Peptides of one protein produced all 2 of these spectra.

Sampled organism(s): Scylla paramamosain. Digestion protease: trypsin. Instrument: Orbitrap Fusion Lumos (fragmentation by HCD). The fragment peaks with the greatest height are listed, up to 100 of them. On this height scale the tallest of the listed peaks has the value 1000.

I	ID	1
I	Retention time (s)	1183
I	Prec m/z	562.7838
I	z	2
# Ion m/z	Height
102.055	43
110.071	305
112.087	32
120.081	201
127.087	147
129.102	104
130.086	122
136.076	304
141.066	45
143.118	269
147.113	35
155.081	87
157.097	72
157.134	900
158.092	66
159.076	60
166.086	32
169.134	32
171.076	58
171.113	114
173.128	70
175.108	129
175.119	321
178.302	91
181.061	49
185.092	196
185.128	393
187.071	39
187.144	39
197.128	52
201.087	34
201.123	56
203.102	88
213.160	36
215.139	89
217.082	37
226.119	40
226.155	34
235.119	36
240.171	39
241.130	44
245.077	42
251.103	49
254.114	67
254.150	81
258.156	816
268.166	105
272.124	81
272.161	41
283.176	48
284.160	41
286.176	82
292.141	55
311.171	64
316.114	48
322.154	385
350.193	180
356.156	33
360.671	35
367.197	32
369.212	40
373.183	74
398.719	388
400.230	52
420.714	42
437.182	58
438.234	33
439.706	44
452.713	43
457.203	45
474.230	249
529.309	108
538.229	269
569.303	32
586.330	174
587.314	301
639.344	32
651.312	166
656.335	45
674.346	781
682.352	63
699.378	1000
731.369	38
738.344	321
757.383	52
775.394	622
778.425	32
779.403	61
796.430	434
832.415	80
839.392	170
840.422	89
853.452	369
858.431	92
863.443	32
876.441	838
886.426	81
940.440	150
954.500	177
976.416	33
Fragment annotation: immonium R-NH3 112.087, a2 157.134, y1-NH3 158.092, y1 175.119, b2 185.128, y2-CH4SO 258.156, b3-H2O 268.166, b3 286.176, y2 322.154, y6-H2O^2 360.671, b4-H2O 369.212, y3-CH4SO 373.183, y3 437.182, y4-CH4SO 474.230, y4 538.229, y5-CH4SO 587.314, y5 651.312, y6-CH4SO 674.346, y6 738.344, y7-CH4SO 775.394, y7 839.392, y8-CH4SO 876.441, y8 940.440
Best hit: ALTTSLTDM(ox)R - 99%

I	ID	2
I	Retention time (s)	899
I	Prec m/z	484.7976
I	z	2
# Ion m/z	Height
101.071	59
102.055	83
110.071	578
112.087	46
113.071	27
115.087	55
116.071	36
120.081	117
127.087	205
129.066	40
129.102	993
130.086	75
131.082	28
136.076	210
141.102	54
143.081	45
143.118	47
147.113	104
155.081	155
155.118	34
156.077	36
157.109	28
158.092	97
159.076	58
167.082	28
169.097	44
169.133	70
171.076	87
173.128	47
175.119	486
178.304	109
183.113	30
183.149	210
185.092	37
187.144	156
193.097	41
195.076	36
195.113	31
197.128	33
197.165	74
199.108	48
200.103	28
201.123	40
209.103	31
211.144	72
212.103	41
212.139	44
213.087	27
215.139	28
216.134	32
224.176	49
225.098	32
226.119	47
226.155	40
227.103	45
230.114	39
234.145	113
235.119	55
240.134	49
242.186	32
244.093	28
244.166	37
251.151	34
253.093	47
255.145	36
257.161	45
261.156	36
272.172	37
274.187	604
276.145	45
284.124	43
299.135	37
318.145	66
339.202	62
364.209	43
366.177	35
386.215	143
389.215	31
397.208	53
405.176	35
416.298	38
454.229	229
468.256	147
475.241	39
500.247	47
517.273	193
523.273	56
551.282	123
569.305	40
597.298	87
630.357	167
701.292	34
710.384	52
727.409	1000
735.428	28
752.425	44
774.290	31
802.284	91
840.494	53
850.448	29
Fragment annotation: immonium Q 101.071, immonium R-NH3 112.087, y1-H2O 157.109, y1-NH3 158.092, y1 175.119, b2-H2O 224.176, b2 242.186, y2-NH3 257.161, y2 274.187, b6-H2O^2 339.202, y6^2 364.209, y3 389.215, internal PIQD 454.229, y4-NH3 500.247, y4 517.273, y5 630.357, y6-NH3 710.384, y6 727.409, y7 840.494
Best hit: KIPIQDVR - 99%

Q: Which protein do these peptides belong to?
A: C-1-tetrahydrofolate synthase, cytoplasmic (O3P69_012202, A0AAW0TC43).

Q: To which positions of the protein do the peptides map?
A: ALTTSLTDMR (652-661), KIPIQDVR (963-970).

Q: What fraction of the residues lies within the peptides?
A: The coverage comes to 18 of 1026 residues, or 2%.